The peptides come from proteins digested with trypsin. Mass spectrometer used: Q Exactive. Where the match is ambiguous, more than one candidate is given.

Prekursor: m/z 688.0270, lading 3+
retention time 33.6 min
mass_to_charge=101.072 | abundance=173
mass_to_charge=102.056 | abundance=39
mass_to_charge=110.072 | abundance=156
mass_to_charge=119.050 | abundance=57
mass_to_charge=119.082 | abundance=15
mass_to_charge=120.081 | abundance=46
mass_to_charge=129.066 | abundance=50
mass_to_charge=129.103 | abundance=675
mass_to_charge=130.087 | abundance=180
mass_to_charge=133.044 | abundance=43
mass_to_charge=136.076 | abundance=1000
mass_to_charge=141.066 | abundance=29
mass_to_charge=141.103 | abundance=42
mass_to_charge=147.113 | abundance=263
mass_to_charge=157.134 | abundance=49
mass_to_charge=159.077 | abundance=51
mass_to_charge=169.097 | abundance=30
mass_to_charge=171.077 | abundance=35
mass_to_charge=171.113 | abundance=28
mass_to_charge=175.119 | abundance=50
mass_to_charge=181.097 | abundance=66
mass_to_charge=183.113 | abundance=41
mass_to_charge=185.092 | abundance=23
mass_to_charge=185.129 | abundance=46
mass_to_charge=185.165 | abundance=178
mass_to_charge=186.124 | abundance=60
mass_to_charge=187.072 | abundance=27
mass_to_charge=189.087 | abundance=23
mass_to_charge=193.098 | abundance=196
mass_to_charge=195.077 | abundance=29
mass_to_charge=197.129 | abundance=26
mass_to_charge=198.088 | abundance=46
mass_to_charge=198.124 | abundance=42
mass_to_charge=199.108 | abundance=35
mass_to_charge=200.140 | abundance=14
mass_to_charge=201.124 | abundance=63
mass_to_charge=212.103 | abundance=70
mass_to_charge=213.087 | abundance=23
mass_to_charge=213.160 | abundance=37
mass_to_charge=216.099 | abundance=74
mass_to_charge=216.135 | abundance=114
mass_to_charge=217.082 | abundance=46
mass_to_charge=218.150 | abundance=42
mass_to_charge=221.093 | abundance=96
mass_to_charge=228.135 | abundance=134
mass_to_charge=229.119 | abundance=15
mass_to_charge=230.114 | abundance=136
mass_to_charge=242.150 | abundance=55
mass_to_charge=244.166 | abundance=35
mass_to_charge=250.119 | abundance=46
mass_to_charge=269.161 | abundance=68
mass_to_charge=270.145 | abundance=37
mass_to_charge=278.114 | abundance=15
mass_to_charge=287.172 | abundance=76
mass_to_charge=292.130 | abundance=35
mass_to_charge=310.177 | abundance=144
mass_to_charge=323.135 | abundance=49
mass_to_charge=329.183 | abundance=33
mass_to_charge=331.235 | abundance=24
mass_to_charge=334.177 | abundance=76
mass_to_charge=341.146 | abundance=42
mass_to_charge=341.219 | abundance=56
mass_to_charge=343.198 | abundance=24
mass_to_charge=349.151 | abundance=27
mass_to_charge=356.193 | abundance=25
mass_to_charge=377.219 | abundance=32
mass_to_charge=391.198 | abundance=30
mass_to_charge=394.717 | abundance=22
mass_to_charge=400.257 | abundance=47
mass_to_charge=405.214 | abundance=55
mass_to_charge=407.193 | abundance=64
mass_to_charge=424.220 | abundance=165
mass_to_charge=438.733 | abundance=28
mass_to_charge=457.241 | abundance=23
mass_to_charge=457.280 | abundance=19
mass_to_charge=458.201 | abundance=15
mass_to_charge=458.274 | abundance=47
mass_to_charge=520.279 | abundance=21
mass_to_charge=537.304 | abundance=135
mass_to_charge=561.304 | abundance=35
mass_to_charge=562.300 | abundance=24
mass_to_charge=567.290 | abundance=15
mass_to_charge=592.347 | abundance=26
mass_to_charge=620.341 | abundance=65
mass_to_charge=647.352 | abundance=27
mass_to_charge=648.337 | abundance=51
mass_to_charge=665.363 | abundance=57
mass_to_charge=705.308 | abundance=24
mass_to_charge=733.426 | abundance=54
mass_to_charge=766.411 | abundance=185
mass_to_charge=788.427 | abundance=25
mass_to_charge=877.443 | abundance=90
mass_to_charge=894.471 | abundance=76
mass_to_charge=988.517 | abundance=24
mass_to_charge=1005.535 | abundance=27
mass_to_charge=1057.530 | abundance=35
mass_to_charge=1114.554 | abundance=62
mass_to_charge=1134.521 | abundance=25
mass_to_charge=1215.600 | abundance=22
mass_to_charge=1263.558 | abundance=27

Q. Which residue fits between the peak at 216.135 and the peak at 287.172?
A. The difference is 71.037, which corresponds to alanine (A), residue mass 71.037.

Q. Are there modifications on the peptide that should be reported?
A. The answer is no.

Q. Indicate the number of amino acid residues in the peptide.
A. Number of residues: 18.

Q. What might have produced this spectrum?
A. SKAIGYLNTGYQTQLNYK
Assignment confidence: 99%
Lower-ranked matches: -

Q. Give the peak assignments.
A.
136.08,immonium Y
129.10,y1-H2O
147.11,y1
193.10,int(GY-CO)
766.41,y6
130.09,y1-NH3
101.07,immonium Q
424.22,y3
310.18,y2
230.11,int(QT)
537.30,y4
228.14,int(LN)
216.14,b2
221.09,int(GY)
877.44,y7-NH3
287.17,b3
894.47,y7
334.18,int(IGY)
216.10,int(NT)
212.10,int(QT-H2O)
269.16,b3-H2O
620.34,b6
407.19,y3-NH3
1114.55,y9
665.36,y5
405.21,int(AIGY)
242.15,int(QL)
733.43,b7
159.08,int(TG)
648.34,y5-NH3
157.13,int(AI-CO)
400.26,b4
250.12,int(NY-CO)
198.09,int(NT-H2O)
185.13,int(AI)
198.12,b2-H2O
270.15,b3-NH3
1057.53,y8
199.11,b2-NH3
292.13,int(YQ)
329.18,int(LNT)
391.20,int(YLN)
141.07,int(TG-H2O)
171.11,int(IG)
438.73,y7-H2O^2+
1005.54,b10
349.15,int(GYQ)
592.35,a6
356.19,int(QLN)
343.20,int(TQL)
988.52,b10-NH3
457.24,int(TQLN)
1215.60,y10
520.28,y4-NH3
457.28,b5
278.11,int(NY)
200.14,int(KA)

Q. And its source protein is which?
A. Alpha-2-macroglobulin (A2M, F6RI47), residues 1005 to 1022.

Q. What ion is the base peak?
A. The identity of the m/z 136.076 peak is immonium Y: the immonium ion of tyrosine.

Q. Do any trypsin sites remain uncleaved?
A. 1, located after K2.